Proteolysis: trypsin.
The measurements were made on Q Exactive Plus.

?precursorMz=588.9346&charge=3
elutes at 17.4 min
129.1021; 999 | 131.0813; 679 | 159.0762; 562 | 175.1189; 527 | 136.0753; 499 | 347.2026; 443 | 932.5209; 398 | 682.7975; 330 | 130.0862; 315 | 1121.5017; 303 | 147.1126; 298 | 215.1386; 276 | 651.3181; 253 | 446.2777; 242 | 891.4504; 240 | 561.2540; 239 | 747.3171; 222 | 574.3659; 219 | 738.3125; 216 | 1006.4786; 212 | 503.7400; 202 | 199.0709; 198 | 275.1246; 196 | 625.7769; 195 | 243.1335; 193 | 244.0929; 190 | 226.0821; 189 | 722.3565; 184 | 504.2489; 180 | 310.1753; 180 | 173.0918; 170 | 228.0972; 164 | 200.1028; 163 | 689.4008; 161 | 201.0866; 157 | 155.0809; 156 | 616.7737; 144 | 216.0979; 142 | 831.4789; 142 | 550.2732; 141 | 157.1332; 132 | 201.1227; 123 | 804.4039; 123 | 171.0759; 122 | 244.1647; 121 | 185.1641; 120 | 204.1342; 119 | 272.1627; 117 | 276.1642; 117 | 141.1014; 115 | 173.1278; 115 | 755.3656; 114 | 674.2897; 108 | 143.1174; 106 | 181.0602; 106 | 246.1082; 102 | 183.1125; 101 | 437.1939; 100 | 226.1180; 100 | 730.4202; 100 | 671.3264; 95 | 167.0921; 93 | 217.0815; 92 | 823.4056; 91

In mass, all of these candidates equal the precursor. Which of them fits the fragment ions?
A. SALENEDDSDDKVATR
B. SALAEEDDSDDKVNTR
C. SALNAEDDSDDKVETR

Option A, SALENEDDSDDKVATR.

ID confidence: very strong
Fragment annotation: 131.0813 -> a2, 155.0809 -> internal-AT-H2O, 159.0762 -> b2, 173.0918 -> internal-AT, 175.1189 -> y1, 215.1386 -> internal-LE-CO, 216.0979 -> internal-EN-CO, 226.0821 -> internal-EN-H2O, 243.1335 -> internal-LE, 244.0929 -> internal-EN, 244.1647 -> a3, 272.1627 -> b3, 276.1642 -> y2, 347.2026 -> y3, 446.2777 -> y4, 503.7400 -> y9++, 561.2540 -> y10++, 574.3659 -> y5, 616.7737 -> y11-H2O++, 625.7769 -> y11++, 674.2897 -> y12-NH3++, 682.7975 -> y12++, 689.4008 -> y6, 738.3125 -> y13-H2O++, 747.3171 -> y13++, 891.4504 -> y8, 1006.4786 -> y9, 1121.5017 -> y10